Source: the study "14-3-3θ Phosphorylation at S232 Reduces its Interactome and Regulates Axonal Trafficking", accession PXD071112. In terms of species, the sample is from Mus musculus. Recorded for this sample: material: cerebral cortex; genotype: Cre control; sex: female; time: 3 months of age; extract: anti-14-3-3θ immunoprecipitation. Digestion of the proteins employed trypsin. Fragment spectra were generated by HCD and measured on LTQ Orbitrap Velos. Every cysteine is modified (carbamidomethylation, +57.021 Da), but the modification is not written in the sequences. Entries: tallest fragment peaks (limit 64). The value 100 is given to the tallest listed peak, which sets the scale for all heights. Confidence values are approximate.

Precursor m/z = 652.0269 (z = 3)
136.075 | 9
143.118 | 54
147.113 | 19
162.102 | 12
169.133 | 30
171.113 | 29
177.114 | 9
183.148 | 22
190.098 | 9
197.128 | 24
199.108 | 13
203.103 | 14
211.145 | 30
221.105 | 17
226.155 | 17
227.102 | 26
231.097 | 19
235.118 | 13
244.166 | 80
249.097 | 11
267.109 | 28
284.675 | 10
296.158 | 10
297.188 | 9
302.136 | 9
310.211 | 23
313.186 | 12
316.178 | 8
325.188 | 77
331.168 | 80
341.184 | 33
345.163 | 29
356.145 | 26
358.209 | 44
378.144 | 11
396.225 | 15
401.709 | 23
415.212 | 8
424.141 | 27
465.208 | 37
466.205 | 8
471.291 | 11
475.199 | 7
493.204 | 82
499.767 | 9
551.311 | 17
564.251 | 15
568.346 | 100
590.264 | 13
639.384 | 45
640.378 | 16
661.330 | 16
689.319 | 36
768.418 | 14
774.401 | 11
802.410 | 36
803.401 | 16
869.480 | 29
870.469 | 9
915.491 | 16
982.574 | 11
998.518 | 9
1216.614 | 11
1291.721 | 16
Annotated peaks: 147.113 y1 +K, 244.166 y2 +P, 358.209 y3 +N, 471.291 y4 +L, 568.346 y5 +P, 284.675 y5++, 639.384 y6 +A, 768.418 y7 +E, 869.480 y8 +T, 171.113 b2 +VA, 226.155 y2-H2O, 341.184 y3-NH3, 143.118 a2, 302.136 internal-TEA, 325.188 internal-PLN, 396.225 internal-APLN
Call: VAPDEHPILLTEAPLNPK
Chance of being right: 0.70
Competing matches: VAPEEHPVLLTEAPLNPK (0.20)
More than one sequence is compatible with the scan.